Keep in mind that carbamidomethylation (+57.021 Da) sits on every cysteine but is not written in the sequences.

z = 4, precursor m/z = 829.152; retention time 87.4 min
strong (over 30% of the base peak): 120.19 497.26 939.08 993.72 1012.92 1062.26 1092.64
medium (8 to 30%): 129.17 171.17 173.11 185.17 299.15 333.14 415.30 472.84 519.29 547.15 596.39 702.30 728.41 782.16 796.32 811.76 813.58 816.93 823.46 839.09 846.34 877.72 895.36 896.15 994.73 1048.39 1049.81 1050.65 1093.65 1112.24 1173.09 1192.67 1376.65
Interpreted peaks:
1012.92 y18 2+
939.08 y17 2+
1062.26 y19 2+
497.26 b10 2+
993.72 b10
120.19 immonium F
1092.64 b11
1376.65 y12
839.09 y15 2+
333.14 y2
1093.65 b11 13C
299.15 b3
895.36 y16 2+
185.17 b2
596.39 b12 2+
994.73 b10 13C
519.29 y4
472.84 y8 2+
129.17 y1-H2O
415.30 y7 2+
Peptide: LANYTQMGGGVVVFSLDGKGPYDDPNVGEWK
How sure: very likely
Elemental formula: C149H221N37O47S | Theoretical neutral mass: 3312.5761 Da | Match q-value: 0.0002

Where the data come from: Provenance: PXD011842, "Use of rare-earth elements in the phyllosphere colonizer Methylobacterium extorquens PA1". The material is from Methylorubrum extorquens PA1. Sample details: strain: PA1; material: bacterial cells. Digest: trypsin. Mass spectrometer: Orbitrap Fusion. Fragmentation method: HCD. Low-resolution MS/MS; allow 0.5 m/z on fragment masses.